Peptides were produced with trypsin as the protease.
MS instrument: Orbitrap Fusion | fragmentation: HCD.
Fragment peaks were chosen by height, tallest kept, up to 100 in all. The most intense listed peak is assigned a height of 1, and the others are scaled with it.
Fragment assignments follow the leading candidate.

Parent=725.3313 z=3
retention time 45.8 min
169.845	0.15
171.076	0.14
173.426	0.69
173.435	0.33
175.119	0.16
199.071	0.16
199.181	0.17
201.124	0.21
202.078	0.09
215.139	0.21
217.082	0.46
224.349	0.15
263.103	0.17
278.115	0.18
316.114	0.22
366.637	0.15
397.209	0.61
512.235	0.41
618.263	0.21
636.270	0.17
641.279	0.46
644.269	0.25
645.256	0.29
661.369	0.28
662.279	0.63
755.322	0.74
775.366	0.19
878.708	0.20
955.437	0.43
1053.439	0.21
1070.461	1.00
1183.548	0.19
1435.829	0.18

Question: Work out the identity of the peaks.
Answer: y9+ 1070.461, y6+ 755.322, b6+ 662.279, y3+ 397.209, int. SE 217.082, y5+ 641.279, y8+ 955.437, y4+ 512.235, b6-NH3+ 645.256, b6-H2O+ 644.269, int. DEA 316.114, y9-NH3+ 1053.439, int. IS 201.124, b7+ 775.366, y10+ 1183.548, int. FD 263.103, int. SE-H2O 199.071

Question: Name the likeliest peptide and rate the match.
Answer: QAFDEAISELDSLNEDSYK
Match confidence: 0.99
Other possibilities: -

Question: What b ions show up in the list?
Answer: b6 and b7.

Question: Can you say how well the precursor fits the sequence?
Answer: Theoretical m/z 725.3306; mass error +1.0 ppm.

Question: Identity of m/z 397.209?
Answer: m/z 397.209 is y3+: the last 3 residues (SYK), charge 1+.